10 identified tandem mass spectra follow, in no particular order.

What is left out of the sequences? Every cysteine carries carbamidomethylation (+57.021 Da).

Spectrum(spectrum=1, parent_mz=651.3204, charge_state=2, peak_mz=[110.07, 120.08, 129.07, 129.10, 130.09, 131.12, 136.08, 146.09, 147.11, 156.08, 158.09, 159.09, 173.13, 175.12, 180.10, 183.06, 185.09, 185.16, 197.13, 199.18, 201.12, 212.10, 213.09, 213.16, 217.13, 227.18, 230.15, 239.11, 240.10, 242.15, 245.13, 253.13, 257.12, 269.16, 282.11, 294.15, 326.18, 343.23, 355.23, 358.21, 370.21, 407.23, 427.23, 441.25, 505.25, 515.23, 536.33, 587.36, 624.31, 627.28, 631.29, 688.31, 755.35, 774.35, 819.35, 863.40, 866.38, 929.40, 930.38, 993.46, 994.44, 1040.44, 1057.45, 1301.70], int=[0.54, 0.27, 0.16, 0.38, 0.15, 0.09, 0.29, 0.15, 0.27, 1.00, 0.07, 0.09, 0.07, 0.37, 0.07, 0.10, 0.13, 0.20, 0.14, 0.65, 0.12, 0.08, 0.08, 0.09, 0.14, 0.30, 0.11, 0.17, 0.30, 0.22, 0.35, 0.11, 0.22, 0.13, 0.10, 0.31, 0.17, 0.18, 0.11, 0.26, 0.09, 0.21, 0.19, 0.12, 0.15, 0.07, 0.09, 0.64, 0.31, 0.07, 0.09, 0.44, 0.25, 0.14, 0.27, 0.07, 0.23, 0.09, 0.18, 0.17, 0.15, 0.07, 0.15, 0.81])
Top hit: ILQQMGGM[Oxidation]TGLH (confidence 0.99)
Mods: oxidation on M8
Share of listed intensity explained: 36%
Fragment matches:
156.08  y1
269.16  y2
326.18  y3
427.23  y4
631.29  y6
688.31  y7
819.35  y8
227.18  b2
355.23  b3
624.31  y7-CH4SO
755.35  y8-CH4SO
929.40  y9-H2O
930.38  y9-NH3
1057.45  y10-H2O
199.18  a2
370.21  internal LQQ
110.07  imm H

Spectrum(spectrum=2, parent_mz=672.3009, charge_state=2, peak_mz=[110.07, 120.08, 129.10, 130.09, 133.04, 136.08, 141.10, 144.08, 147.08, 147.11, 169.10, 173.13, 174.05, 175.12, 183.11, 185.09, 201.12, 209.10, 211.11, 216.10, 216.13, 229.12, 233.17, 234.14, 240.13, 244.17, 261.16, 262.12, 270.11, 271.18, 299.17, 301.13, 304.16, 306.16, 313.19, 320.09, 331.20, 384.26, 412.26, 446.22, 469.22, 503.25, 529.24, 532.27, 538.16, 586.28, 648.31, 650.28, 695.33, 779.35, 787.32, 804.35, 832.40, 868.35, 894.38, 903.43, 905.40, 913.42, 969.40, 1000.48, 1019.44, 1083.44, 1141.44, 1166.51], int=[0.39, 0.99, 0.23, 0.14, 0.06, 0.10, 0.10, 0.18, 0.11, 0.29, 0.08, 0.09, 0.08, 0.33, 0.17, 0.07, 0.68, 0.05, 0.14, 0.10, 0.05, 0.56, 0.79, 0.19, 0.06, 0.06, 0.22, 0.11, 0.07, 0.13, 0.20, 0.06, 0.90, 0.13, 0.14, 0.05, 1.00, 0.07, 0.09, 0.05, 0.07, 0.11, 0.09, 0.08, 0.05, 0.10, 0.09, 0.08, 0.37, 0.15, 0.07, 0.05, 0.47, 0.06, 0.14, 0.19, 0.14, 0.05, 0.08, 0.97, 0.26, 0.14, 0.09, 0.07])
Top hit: IFNTW[Dioxidation]M[Oxidation]GDPSK (confidence 0.90)
Mods: dioxidation on W5 and oxidation on M6
Share of listed intensity explained: 40%
Fragment matches:
147.11  y1
234.14  y2
331.20  y3
446.22  y4
503.25  y5
650.28  y6
868.35  y7
969.40  y8
1083.44  y9
261.16  b2
129.10  y1-H2O
130.09  y1-NH3
216.13  y2-H2O
313.19  y3-H2O
586.28  y6-CH4SO
804.35  y7-CH4SO
905.40  y8-CH4SO
1019.44  y9-CH4SO
1166.51  y10-CH4SO
233.17  a2
270.11  internal GDP
320.09  internal M[Oxidation]GD
538.16  internal W[Dioxidation]M[Oxidation]GD
120.08  imm F

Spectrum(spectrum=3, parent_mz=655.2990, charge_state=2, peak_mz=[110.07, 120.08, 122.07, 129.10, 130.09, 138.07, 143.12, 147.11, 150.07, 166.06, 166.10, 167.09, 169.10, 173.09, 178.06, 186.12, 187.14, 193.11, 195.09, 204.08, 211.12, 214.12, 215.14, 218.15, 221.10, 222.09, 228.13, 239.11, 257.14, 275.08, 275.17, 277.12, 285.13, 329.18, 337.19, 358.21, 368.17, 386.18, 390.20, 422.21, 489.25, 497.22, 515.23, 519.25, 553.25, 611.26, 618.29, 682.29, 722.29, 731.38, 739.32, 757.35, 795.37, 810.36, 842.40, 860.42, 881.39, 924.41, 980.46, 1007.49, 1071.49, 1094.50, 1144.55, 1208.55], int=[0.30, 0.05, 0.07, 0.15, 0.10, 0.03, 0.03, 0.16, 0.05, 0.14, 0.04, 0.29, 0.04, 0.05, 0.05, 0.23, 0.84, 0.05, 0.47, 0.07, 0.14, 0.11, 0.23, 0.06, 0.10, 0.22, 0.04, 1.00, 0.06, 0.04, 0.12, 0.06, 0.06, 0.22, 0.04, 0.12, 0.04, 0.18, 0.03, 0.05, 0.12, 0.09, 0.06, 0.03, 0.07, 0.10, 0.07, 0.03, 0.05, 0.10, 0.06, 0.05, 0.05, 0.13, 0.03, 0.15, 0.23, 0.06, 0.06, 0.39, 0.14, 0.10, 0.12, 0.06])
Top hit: THFELEMM[Oxidation]GAK (confidence 0.95)
Mods: oxidation on M8
Share of listed intensity explained: 49%
Fragment matches:
147.11  y1
218.15  y2
275.17  y3
422.21  y4
553.25  y5
682.29  y6
795.37  y7
924.41  y8
1071.49  y9
1208.55  y10
239.11  b2
386.18  b3
515.23  b4
757.35  b6
129.10  y1-H2O
130.09  y1-NH3
358.21  y4-CH4SO
489.25  y5-CH4SO
618.29  y6-CH4SO
731.38  y7-CH4SO
860.42  y8-CH4SO
1007.49  y9-CH4SO
1144.55  y10-CH4SO
221.10  b2-H2O
368.17  b3-H2O
497.22  b4-H2O
211.12  a2
390.20  internal FEL
519.25  internal FELE
110.07  imm H
120.08  imm F

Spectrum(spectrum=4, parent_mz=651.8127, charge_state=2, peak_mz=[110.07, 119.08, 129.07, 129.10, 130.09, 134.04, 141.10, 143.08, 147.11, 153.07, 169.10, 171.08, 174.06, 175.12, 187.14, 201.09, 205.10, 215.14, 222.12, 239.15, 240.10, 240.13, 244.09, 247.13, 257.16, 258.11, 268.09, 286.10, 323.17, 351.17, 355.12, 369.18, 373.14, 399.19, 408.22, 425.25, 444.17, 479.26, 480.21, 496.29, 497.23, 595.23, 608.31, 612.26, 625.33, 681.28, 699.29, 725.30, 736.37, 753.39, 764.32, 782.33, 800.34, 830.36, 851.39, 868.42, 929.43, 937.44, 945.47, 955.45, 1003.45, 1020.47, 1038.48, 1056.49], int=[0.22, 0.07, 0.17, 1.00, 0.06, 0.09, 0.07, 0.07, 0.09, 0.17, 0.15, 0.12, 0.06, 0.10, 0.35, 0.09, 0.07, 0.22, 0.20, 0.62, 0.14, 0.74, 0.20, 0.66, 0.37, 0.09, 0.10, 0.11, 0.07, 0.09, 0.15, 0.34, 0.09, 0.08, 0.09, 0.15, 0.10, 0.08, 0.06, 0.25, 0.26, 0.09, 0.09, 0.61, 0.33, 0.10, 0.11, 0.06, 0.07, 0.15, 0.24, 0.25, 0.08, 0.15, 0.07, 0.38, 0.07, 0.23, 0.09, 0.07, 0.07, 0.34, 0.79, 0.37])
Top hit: KQPAAEQDSTLD (confidence 0.99)
Mods: none
Share of listed intensity explained: 65%
Fragment matches:
134.04  y1
247.13  y2
257.16  b2
425.25  b4
496.29  b5
625.33  b6
753.39  b7
868.42  b8
955.45  b9
1056.49  b10
239.15  b2-H2O
240.13  b2-NH3
408.22  b4-NH3
479.26  b5-NH3
608.31  b6-NH3
736.37  b7-NH3
851.39  b8-NH3
937.44  b9-H2O
1038.48  b10-H2O
141.10  internal PA-CO
143.08  internal AA
169.10  internal PA
187.14  internal TL-CO
201.09  internal AE
215.14  internal TL
240.10  internal EQ-H2O
244.09  internal QD
258.11  internal EQ
355.12  internal EQD-H2O
369.18  internal PAAE
373.14  internal EQD
444.17  internal AEQD
497.23  internal PAAEQ
612.26  internal PAAEQD

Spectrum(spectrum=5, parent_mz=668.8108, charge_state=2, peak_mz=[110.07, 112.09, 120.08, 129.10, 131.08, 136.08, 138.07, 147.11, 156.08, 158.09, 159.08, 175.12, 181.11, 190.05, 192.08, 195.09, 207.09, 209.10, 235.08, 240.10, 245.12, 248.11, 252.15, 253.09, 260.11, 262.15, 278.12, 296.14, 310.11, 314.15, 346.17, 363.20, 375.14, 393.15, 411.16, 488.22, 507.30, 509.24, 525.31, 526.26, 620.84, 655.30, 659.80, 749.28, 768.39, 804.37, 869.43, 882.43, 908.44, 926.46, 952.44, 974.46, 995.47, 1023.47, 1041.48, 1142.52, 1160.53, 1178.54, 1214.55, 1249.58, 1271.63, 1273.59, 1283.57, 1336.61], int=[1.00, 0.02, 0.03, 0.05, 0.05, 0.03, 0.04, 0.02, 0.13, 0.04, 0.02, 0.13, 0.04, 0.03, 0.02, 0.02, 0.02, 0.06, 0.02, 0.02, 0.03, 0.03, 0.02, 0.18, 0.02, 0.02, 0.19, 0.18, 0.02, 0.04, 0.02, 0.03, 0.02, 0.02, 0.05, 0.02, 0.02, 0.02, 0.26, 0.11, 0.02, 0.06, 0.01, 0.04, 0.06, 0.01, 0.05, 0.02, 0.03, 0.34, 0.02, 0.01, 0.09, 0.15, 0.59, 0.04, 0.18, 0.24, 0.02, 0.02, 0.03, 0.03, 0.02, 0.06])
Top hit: SAHN[Deamidated]GTIEYTSR (confidence 0.99)
Mods: deamidation on N4
Share of listed intensity explained: 77%
Fragment matches:
175.12  y1
262.15  y2
363.20  y3
526.26  y4
655.30  y5
768.39  y6
869.43  y7
926.46  y8
1041.48  y9
1178.54  y10
1249.58  y11
159.08  b2
296.14  b3
411.16  b4
158.09  y1-NH3
245.12  y2-NH3
346.17  y3-NH3
509.24  y4-NH3
908.44  y8-H2O
1023.47  y9-H2O
1160.53  y10-H2O
278.12  b3-H2O
393.15  b4-H2O
131.08  a2
659.80  precursor-H2O^2
1336.61  precursor
181.11  internal AH-CO
209.10  internal AH
253.09  internal HN[Deamidated]
310.11  internal HN[Deamidated]G
110.07  imm H
112.09  imm R-NH3
136.08  imm Y

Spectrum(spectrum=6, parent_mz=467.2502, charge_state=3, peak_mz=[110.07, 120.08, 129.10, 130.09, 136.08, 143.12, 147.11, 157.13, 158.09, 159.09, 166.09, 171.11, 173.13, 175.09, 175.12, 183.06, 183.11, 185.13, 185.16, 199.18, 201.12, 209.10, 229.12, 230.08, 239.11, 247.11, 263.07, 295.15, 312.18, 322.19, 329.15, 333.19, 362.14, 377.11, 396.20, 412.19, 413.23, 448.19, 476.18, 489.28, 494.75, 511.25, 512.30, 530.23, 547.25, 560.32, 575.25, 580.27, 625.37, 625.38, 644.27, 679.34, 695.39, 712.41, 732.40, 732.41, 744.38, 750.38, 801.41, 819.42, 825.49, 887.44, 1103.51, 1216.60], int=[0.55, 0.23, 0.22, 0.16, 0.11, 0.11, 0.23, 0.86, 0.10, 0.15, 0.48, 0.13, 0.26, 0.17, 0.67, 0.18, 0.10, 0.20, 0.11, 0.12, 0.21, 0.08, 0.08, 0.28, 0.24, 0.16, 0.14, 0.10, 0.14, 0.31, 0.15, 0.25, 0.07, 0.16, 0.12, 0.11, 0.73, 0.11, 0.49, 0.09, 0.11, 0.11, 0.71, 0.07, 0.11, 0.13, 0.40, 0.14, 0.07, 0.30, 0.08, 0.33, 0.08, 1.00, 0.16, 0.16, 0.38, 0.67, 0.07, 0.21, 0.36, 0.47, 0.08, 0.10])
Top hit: VM[Oxidation]DNVLSLVTHR (confidence 0.99)
Mods: oxidation on M2
Share of listed intensity explained: 44%
Fragment matches:
175.12  y1
312.18  y2
413.23  y3
512.30  y4
625.38  y5
712.41  y6
825.49  y7
247.11  b2
362.14  b3
476.18  b4
575.25  b5
158.09  y1-NH3
295.15  y2-NH3
396.20  y3-NH3
695.39  y6-NH3
183.11  b2-CH4SO
511.25  b5-CH4SO
448.19  a4
547.25  a5
329.15  internal DNV
377.11  internal M[Oxidation]DN
110.07  imm H

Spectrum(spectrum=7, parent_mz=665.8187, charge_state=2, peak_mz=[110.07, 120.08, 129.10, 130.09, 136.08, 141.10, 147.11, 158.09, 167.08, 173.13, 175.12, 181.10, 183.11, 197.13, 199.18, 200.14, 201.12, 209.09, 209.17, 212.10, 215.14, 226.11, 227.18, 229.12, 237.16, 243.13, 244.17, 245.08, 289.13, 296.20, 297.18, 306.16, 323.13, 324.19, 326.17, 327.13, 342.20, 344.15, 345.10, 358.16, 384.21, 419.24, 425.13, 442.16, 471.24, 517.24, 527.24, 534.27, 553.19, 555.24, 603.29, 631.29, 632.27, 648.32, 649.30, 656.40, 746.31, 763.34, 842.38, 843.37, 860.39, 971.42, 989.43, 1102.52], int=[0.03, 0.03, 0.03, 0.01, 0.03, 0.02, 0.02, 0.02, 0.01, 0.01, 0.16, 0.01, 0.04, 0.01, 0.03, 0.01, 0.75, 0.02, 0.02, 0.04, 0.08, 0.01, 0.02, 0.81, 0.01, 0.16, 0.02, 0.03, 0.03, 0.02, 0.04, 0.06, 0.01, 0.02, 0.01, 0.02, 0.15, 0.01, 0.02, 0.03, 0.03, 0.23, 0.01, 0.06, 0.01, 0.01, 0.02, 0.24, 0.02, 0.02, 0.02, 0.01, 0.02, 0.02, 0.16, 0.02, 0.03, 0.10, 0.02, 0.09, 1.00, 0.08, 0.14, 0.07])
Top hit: DLLEPNN[Deamidated]DIMR (confidence 0.90) / DLLEPN[Deamidated]NDIMR (confidence 0.05)
Mods: deamidation on N7
Share of listed intensity explained: 88%
Fragment matches for the leading candidate:
175.12  y1
306.16  y2
419.24  y3
534.27  y4
649.30  y5
763.34  y6
860.39  y7
989.43  y8
1102.52  y9
229.12  b2
342.20  b3
471.24  b4
158.09  y1-NH3
289.13  y2-NH3
517.24  y4-NH3
631.29  y5-H2O
632.27  y5-NH3
746.31  y6-NH3
842.38  y7-H2O
843.37  y7-NH3
971.42  y8-H2O
324.19  b3-H2O
201.12  a2
199.18  internal LL-CO
212.10  internal PN
215.14  internal LE-CO
227.18  internal LL
243.13  internal LE
327.13  internal PNN[Deamidated]
344.15  internal N[Deamidated]DI
345.10  internal NN[Deamidated]D
442.16  internal PNN[Deamidated]D
555.24  internal PNN[Deamidated]DI

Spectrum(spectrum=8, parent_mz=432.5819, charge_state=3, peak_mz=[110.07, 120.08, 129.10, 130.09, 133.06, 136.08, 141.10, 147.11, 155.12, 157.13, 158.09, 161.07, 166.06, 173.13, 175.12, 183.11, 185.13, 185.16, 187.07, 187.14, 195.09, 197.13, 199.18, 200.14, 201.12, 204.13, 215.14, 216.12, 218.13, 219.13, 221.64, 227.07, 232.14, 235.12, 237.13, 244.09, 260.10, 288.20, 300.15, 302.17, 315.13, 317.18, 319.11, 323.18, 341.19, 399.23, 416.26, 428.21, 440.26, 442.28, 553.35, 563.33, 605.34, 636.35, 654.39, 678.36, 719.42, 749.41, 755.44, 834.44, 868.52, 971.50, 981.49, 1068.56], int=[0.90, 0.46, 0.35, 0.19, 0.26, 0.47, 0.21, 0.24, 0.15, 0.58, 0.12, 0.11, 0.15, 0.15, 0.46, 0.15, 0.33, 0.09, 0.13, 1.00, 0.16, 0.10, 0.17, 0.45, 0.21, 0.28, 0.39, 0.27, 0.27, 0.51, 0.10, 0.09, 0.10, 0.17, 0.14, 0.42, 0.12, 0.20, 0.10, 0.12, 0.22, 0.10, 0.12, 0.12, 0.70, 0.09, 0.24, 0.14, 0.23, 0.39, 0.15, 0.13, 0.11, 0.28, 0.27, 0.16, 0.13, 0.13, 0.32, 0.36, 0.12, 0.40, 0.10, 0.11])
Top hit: LADQLTTLVHGK (confidence 0.99)
Mods: none
Share of listed intensity explained: 33%
Fragment matches:
147.11  y1
204.13  y2
341.19  y3
440.26  y4
553.35  y5
654.39  y6
755.44  y7
868.52  y8
185.13  b2
300.15  b3
428.21  b4
129.10  y1-H2O
130.09  y1-NH3
323.18  y3-H2O
157.13  a2
315.13  internal ADQ
110.07  imm H

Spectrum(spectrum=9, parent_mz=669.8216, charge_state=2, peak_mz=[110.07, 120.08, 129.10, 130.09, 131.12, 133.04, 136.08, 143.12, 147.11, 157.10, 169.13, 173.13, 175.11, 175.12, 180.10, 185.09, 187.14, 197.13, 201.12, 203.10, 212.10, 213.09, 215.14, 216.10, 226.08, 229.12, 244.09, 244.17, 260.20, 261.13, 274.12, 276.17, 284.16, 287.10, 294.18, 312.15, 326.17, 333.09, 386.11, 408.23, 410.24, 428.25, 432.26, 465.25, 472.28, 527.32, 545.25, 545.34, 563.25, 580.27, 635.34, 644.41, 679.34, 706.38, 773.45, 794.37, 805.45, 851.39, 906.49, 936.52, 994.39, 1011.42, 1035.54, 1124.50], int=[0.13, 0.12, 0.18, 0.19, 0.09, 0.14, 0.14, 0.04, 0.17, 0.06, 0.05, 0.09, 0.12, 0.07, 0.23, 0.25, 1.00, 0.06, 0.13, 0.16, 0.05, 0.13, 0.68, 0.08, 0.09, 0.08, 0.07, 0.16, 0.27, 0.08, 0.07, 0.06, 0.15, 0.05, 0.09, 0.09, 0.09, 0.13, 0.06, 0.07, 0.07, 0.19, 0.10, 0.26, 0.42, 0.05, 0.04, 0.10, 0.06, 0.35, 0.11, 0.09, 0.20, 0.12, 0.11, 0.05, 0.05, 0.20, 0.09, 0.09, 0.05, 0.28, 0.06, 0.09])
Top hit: TLICGDVN[Deamidated]GNFK (confidence 0.98)
Mods: deamidation on N8
Share of listed intensity explained: 49%
Fragment matches:
147.11  y1
294.18  y2
408.23  y3
465.25  y4
580.27  y5
679.34  y6
794.37  y7
851.39  y8
1011.42  y9
1124.50  y10
215.14  b2
129.10  y1-H2O
130.09  y1-NH3
276.17  y2-H2O
563.25  y5-NH3
994.39  y9-NH3
197.13  b2-H2O
187.14  a2
274.12  internal IC
287.10  internal N[Deamidated]GN
333.09  internal CGD
120.08  imm F
133.04  imm C(cam)

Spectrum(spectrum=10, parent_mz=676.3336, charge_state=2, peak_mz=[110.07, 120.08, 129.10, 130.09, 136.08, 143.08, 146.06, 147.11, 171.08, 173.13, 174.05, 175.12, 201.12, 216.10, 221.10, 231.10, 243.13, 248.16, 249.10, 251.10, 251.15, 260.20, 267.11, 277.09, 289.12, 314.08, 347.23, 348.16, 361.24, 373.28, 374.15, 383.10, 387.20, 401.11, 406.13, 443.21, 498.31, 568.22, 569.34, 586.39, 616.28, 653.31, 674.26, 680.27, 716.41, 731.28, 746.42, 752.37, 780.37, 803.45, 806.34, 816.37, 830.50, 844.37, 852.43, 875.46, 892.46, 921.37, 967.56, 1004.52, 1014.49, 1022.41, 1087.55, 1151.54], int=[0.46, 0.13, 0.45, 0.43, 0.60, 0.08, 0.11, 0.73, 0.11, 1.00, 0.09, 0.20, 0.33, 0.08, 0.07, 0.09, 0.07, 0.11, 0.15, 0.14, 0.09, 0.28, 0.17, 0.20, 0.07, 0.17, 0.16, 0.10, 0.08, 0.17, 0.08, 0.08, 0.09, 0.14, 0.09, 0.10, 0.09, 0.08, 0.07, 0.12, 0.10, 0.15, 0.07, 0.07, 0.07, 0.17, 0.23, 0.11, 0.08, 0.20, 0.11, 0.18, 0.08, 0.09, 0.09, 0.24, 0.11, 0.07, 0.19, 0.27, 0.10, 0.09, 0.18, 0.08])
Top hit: SIM[Oxidation]EECGGVLIK (confidence 0.99)
Mods: oxidation on M3
Share of listed intensity explained: 43%
Fragment matches:
147.11  y1
260.20  y2
373.28  y3
586.39  y6
746.42  y7
875.46  y8
1004.52  y9
1151.54  y10
201.12  b2
348.16  b3
129.10  y1-H2O
130.09  y1-NH3
1087.55  y10-CH4SO
173.13  a2
374.15  internal CGGV
406.13  internal M[Oxidation]EE

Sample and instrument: Species listed for the study: Spodoptera frugiperda and Trichoplusia ni. Peptides were generated by digestion with trypsin. The software merged each recognised isotope cluster into one peak at charge 1.